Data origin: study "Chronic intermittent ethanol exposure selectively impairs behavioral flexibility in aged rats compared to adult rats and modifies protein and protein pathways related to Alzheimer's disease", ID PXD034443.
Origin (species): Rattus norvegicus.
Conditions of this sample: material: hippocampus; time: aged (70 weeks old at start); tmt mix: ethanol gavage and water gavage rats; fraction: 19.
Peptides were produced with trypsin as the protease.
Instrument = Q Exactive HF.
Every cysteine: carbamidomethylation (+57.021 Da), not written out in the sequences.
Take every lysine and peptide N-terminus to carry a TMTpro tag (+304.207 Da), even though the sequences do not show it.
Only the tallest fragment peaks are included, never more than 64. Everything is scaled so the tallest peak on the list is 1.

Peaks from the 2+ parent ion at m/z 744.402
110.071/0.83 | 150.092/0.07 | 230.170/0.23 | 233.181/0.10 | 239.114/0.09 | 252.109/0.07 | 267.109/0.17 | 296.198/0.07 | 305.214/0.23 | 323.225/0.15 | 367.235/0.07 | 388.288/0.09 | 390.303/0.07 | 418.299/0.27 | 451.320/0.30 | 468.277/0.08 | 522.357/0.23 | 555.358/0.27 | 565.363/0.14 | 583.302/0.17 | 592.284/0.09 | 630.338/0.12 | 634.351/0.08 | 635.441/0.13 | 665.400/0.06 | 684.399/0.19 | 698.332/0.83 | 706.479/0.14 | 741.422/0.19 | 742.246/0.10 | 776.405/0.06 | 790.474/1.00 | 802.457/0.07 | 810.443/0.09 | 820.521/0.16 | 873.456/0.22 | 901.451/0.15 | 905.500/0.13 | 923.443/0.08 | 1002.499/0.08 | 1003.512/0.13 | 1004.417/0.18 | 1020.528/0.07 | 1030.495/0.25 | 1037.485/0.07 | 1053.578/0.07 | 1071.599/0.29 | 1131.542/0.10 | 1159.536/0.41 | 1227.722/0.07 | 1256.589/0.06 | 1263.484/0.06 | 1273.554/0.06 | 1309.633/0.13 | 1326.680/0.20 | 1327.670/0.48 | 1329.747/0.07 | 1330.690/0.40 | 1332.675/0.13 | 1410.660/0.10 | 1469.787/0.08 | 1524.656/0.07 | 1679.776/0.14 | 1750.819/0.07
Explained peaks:
mz,ion
451.320,y1
565.363,y2
790.474,y4
905.500,y5
1020.528,y6
468.277,b1
583.302,b2
698.332,b3
923.443,b5
1037.485,b6
305.214,intact tag
Proposed peptides:
1. YDDPQNK	98%
Monoisotopic mass: 1486.7913 Da
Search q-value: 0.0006
Protein match: Ankyrin repeat domain-containing protein 34A (Ankrd34a, Q5BJT1)
Taxon: Rattus norvegicus
Order not shown by the fragments: P4-Q5